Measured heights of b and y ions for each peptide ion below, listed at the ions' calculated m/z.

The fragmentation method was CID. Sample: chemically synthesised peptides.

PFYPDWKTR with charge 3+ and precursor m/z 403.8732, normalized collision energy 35
175.119:2 = y1+
202.634:1 = y3++
245.128:6 = b2+
276.167:9 = y2+
295.674:100 = y4++
353.188:1 = y5++
408.192:7 = b3+
467.727:1 = b7++
483.246:23 = y7++
505.245:1 = b4+
556.780:12 = y8++
590.341:2 = y4+
620.271:34 = b5+
705.368:1 = y5+
802.421:3 = y6+
806.351:1 = b6+
934.446:1 = b7+

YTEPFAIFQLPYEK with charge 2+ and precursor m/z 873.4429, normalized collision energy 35
265.118:2 = b2+
276.155:2 = y2+
394.161:7 = b3+
439.219:3 = y3+
462.745:1 = y7++
491.214:1 = b4+
519.287:1 = y8++
536.271:80 = y4+
554.805:1 = y9++
628.340:1 = y10++
638.282:5 = b5+
649.356:30 = y5+
676.866:72 = y11++
709.319:16 = b6+
741.387:32 = y12++
777.414:18 = y6+
791.911:2 = y13++
822.403:46 = b7+
924.483:100 = y7+
969.472:10 = b8+
1037.567:33 = y8+
1097.530:16 = b9+
1108.604:16 = y9+
1210.614:44 = b10+
1255.672:5 = y10+
1307.667:3 = b11+
1352.725:81 = y11+
1470.730:2 = b12+
1481.767:5 = y12+
1582.815:1 = y13+
1599.773:5 = b13+

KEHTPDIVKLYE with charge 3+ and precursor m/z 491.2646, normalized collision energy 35
148.060:14 = y1+
198.106:1 = b3++
258.145:3 = b2+
297.156:2 = b5++
311.124:24 = y2+
326.189:14 = y5++
354.669:68 = b6++
382.731:11 = y6++
395.204:18 = b3+
411.211:56 = b7++
424.208:9 = y3+
440.245:1 = y7++
460.745:27 = b8++
488.771:1 = y8++
496.251:9 = b4+
524.793:9 = b9++
539.295:17 = y9++
552.303:46 = y4+
581.335:16 = b10++
593.304:1 = b5+
607.824:4 = y10++
651.371:100 = y5+
662.867:98 = b11++
672.346:18 = y11++
708.331:13 = b6+
764.455:56 = y6+
821.415:6 = b7+
879.482:19 = y7+
920.484:7 = b8+
976.535:9 = y8+
1048.579:1 = b9+
1077.583:1 = y9+

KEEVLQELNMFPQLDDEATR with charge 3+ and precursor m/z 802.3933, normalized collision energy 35
243.632:1 = b4++
258.145:1 = b2+
276.167:1 = y2+
296.140:1 = y5++
300.174:1 = b5++
347.204:2 = y3+
364.203:1 = b6++
387.187:1 = b3+
410.196:1 = y7++
428.724:1 = b7++
474.225:1 = y8++
476.246:3 = y4+
485.266:2 = b8++
486.256:5 = b4+
522.751:54 = y9++
542.288:3 = b9++
591.273:5 = y5+
596.286:18 = y10++
599.340:13 = b5+
607.808:21 = b10++
661.806:3 = y11++
681.342:33 = b11++
706.300:14 = y6+
718.827:3 = y12++
727.398:5 = b6+
729.869:5 = b12++
775.369:6 = y13++
793.898:2 = b13++
819.384:14 = y7+
839.891:5 = y14++
850.440:8 = b14++
856.441:6 = b7+
903.920:4 = y15++
907.953:2 = b15++
947.443:5 = y8+
960.462:4 = y16++
965.467:2 = b16++
969.525:5 = b8+
1029.988:2 = b17++
1044.496:100 = y9+
1065.507:3 = b18++
1074.518:1 = y18++
1083.568:5 = b9+
1116.031:3 = b19++
1139.039:1 = y19++
1191.564:9 = y10+
1214.609:10 = b10+
1322.604:2 = y11+
1361.677:22 = b11+
1436.647:1 = y12+
1458.730:1 = b12+
1549.732:1 = y13+
1586.788:1 = b13+
1678.774:1 = y14+

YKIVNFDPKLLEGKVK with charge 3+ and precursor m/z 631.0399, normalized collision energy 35
187.642:1 = y3++
246.181:1 = y2+
292.166:8 = b2+
337.216:1 = y6++
374.276:1 = y3+
383.218:1 = b6++
393.758:1 = y7++
405.250:5 = b3+
431.298:4 = y4+
440.732:1 = b7++
457.805:2 = y8++
489.258:1 = b8++
504.318:2 = b4+
506.332:100 = y9++
553.306:1 = b9++
560.340:4 = y5+
563.845:1 = y10++
609.848:2 = b10++
618.361:1 = b5+
637.379:1 = y11++
666.390:3 = b11++
673.424:7 = y6+
694.401:10 = y12++
730.911:3 = b12++
743.935:26 = y13++
759.422:1 = b13++
765.429:1 = b6+
786.508:12 = y7+
800.477:83 = y14++
823.469:3 = b14++
864.525:4 = y15++
873.003:2 = b15++
880.456:77 = b7+
914.603:1 = y8+
977.509:1 = b8+
1011.656:4 = y9+
1105.604:1 = b9+
1126.683:1 = y10+
1218.688:1 = b10+
1273.751:1 = y11+
1387.794:1 = y12+
1460.815:1 = b12+

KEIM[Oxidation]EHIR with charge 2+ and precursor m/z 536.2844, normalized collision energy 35
175.119:9 = y1+
258.145:1 = b2+
288.203:100 = y2+
324.157:1 = b5++
351.174:1 = y5++
371.229:1 = b3+
407.716:1 = y6++
425.262:1 = y3+
449.229:1 = b7++
472.237:3 = y7++
554.305:1 = y4+
647.307:1 = b5+
701.340:1 = y5+
784.366:68 = b6+
814.424:3 = y6+
897.450:8 = b7+
943.467:87 = y7+

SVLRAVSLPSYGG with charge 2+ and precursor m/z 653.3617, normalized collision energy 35
187.108:1 = b2+
296.124:3 = y3+
300.192:1 = b3+
357.219:1 = b7++
383.156:1 = y4+
456.293:1 = b4+
462.287:2 = b9++
480.209:97 = y5+
503.769:1 = y10++
527.330:1 = b5+
560.311:4 = y11++
587.335:12 = b11++
593.293:8 = y6+
615.846:16 = b12++
626.398:22 = b6+
680.325:9 = y7+
713.430:8 = b7+
779.393:1 = y8+
826.515:100 = b8+
850.430:1 = y9+
923.567:1 = b9+
1006.532:1 = y10+
1010.599:3 = b10+
1119.616:1 = y11+
1173.663:1 = b11+
1218.684:1 = y12+

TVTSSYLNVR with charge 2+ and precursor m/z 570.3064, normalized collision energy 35
175.119:1 = y1+
201.123:15 = b2+
274.187:3 = y2+
302.171:6 = b3+
376.208:1 = y6++
388.230:10 = y3+
389.203:3 = b4+
419.725:1 = y7++
470.248:29 = y8++
476.235:4 = b5+
501.314:14 = y4+
519.783:1 = y9++
639.298:4 = b6+
664.378:17 = y5+
751.410:13 = y6+
752.383:7 = b7+
838.442:19 = y7+
866.425:2 = b8+
939.489:100 = y8+
965.494:3 = b9+
1038.558:1 = y9+

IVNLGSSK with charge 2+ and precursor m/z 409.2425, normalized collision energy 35
147.113:1 = y1+
213.160:27 = b2+
234.145:1 = y2+
246.145:1 = y5++
303.166:1 = y6++
321.177:2 = y3+
327.203:8 = b3+
352.701:2 = y7++
378.198:12 = y4+
440.287:4 = b4+
491.282:7 = y5+
584.340:1 = b6+
605.325:100 = y6+
671.372:1 = b7+
704.394:23 = y7+

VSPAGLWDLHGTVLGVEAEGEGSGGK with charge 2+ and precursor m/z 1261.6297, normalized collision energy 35
355.198:1 = b4+
405.209:4 = y5+
412.219:1 = b5+
525.303:5 = b6+
534.252:2 = y6+
591.273:17 = y7+
595.288:1 = y13++
667.349:1 = b13++
695.346:1 = y15++
711.382:4 = b7+
720.316:5 = y8+
723.857:1 = y16++
723.891:1 = b14++
752.401:1 = b15++
791.353:21 = y9+
792.387:3 = y17++
826.409:7 = b8+
848.929:1 = y18++
866.457:1 = b17++
901.975:1 = b18++
906.442:2 = y19++
920.396:28 = y10+
939.493:6 = b9+
966.497:1 = b19++
995.007:1 = b20++
999.482:9 = y20++
1019.464:9 = y11+
1056.024:5 = y21++
1076.485:88 = y12+
1076.552:88 = b10+
1084.535:16 = y22++
1088.039:2 = b22++
1131.556:3 = b23++
1133.574:16 = b11+
1160.066:21 = b24++
1168.579:100 = y24++
1188.577:6 = b25++
1189.570:44 = y13+
1212.095:10 = y25++
1234.621:18 = b12+
1288.638:14 = y14+
1333.690:22 = b13+
1389.686:12 = y15+
1446.707:98 = y16+
1446.774:98 = b14+
1503.795:9 = b15+
1583.766:46 = y17+
1602.864:27 = b16+
1696.850:42 = y18+
1731.906:17 = b17+
1802.944:9 = b18+
1811.877:19 = y19+
1931.986:25 = b19+
1989.008:4 = b20+
1997.956:10 = y20+

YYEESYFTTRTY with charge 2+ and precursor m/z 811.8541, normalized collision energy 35
283.129:32 = y2+
327.134:25 = b2+
394.701:1 = y6++
439.230:31 = y3+
456.177:19 = b3+
476.232:1 = y7++
540.278:41 = y4+
584.269:1 = y9++
585.219:25 = b4+
641.325:84 = y5+
648.791:5 = y10++
670.793:57 = b10++
672.251:17 = b5+
721.317:100 = b11++
730.322:6 = y11++
788.394:93 = y6+
835.314:19 = b6+
951.457:48 = y7+
982.383:19 = b7+
1038.489:53 = y8+
1083.431:11 = b8+
1167.532:39 = y9+
1184.478:7 = b9+
1296.574:46 = y10+
1340.579:88 = b10+
1441.627:6 = b11+
1459.638:1 = y11+

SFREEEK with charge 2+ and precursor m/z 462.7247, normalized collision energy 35
147.113:7 = y1+
235.108:2 = b2+
276.155:31 = y2+
325.151:1 = b5++
345.674:1 = y5++
389.672:2 = b6++
391.209:4 = b3+
405.198:5 = y3+
419.209:2 = y6++
520.251:11 = b4+
534.241:2 = y4+
649.294:100 = b5+
690.342:3 = y5+
778.337:43 = b6+
837.410:1 = y6+